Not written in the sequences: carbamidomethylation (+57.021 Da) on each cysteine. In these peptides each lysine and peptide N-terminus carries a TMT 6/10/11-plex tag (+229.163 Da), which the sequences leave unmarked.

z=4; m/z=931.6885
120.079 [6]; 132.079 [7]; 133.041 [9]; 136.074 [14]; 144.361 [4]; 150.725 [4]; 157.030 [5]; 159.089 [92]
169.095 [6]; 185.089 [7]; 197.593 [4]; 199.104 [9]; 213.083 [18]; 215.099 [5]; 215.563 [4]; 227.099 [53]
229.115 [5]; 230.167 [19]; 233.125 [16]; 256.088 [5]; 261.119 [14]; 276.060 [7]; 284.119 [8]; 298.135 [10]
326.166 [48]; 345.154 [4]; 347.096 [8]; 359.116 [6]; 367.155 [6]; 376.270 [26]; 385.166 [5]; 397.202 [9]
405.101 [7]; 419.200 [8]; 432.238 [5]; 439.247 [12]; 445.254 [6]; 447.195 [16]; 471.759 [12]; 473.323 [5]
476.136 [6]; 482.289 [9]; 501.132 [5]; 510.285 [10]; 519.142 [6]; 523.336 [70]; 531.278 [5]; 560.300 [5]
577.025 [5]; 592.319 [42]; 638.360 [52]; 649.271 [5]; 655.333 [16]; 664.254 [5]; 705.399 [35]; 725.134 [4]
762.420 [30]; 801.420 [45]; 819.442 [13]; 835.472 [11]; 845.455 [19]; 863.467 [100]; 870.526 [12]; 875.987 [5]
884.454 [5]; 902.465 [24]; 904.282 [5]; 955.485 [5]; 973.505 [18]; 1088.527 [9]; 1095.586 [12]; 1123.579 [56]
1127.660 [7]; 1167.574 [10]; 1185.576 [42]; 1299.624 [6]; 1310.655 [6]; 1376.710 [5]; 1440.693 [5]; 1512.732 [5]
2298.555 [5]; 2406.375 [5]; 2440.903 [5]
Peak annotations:
376.270,y1+
523.336,y2+
638.360,y3+
801.420,y4+
902.465,y5+
973.505,y6+
1088.527,y7+
1185.576,y8+
1299.624,y9+
445.254,b2+
592.319,b3+
705.399,b4+
762.420,b5+
863.467,b6+
1123.579,b8+
1440.693,b10+
884.454,y5-H2O+
955.485,y6-H2O+
1167.574,y8-H2O+
845.455,b6-H2O+
835.472,a6+
1095.586,a8+
169.095,int. AP
185.089,int. PD-CO
199.104,int. TP
213.083,int. PD
227.099,int. PE
229.115,int. EV
233.125,int. PY-CO
261.119,int. PY
276.060,int. CD
284.119,int. PDA
298.135,int. APE
326.166,int. PEV
345.154,int. IAC
347.096,int. ACD
359.116,int. DEN
385.166,int. PDAT
397.202,int. APEV
405.101,int. CDE
439.247,int. PEVI
447.195,int. PYW
476.136,int. ACDE
510.285,int. PEVIA
519.142,int. CDEN
649.271,int. PYWMA
120.079,Imm-F
133.041,Imm-C(cam)
136.074,Imm-Y
159.089,Imm-W
230.167,intact tag
Call: NTFIGTPYWMAPEVIACDENPDATYDFK, probability 0.99
Chemical formula: C164[13C]8H249N35[15N]2O51S2; Calculated monoisotopic mass: 3722.7679 Da; Precursor error: -11.5 ppm; Backbone bonds with an ion: 16 of 27; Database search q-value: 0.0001; Protein's organism: Mus musculus; Precursor neutral mass: 3722.725 Da; Residues the ladder does not order: N1-T2, P7-Y8, W9-M10, A11-E19

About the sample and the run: Species: Mus musculus. Experimental condition: run type: fraction series; material: striatum; mixed conditions: vehicle + L-dopa and sitagliptin + L-dopa; fraction: fraction 01. Proteins were cut into peptides with trypsin. Which instrument and fragmentation? Orbitrap Exploris 240 and HCD.